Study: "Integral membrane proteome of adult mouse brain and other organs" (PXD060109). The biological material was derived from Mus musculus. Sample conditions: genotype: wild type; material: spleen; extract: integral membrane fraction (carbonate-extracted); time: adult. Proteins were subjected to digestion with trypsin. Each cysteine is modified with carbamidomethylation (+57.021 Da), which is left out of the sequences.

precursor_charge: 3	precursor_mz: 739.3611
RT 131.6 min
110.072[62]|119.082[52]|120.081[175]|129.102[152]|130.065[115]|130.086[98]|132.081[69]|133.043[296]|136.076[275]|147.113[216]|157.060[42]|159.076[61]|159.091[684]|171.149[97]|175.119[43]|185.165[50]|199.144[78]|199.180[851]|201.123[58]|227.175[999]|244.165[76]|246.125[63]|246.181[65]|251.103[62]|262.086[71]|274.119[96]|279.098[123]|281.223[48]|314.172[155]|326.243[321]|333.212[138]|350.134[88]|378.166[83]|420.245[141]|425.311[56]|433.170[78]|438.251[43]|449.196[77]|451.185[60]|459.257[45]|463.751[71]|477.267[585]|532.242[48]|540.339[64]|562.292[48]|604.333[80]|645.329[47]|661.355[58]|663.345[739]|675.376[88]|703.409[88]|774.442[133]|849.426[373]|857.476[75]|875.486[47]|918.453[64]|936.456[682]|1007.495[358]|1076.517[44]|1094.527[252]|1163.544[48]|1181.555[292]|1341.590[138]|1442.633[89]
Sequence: LLVVDYATCSSASWWGSSVK - 99%
Mass error: -0.2 ppm
Intensity explained: 87%
Species: Mus musculus
Residues the ladder does not order: none
Peak annotations:
| m/z | ion |
|---|---|
| 147.113 | y1 |
| 246.181 | y2 |
| 333.212 | y3 |
| 420.245 | y4 |
| 477.267 | y5 |
| 663.345 | y6 |
| 849.426 | y7 |
| 936.456 | y8 |
| 1007.495 | y9 |
| 1094.527 | y10 |
| 1181.555 | y11 |
| 1341.590 | y12 |
| 1442.633 | y13 |
| 227.175 | b2 |
| 326.243 | b3 |
| 425.311 | b4 |
| 540.339 | b5 |
| 703.409 | b6 |
| 774.442 | b7 |
| 875.486 | b8 |
| 129.102 | y1-H2O |
| 130.086 | y1-NH3 |
| 459.257 | y5-H2O |
| 645.329 | y6-H2O |
| 918.453 | y8-H2O |
| 1076.517 | y10-H2O |
| 1163.544 | y11-H2O |
| 857.476 | b8-H2O |
| 199.180 | a2 |
| 159.076 | SA internal |
| 171.149 | VV-CO internal |
| 199.144 | VV internal |
| 246.125 | SW-CO internal |
| 251.103 | DY-CO internal |
| 262.086 | TC internal |
| 274.119 | SW internal |
| 279.098 | DY internal |
| 314.172 | VVD internal |
| 350.134 | DYA internal |
| 378.166 | VDY internal |
| 451.185 | DYAT internal |
| 133.043 | Imm-C(cam) |
| 136.076 | Imm-Y |
| 159.091 | Imm-W |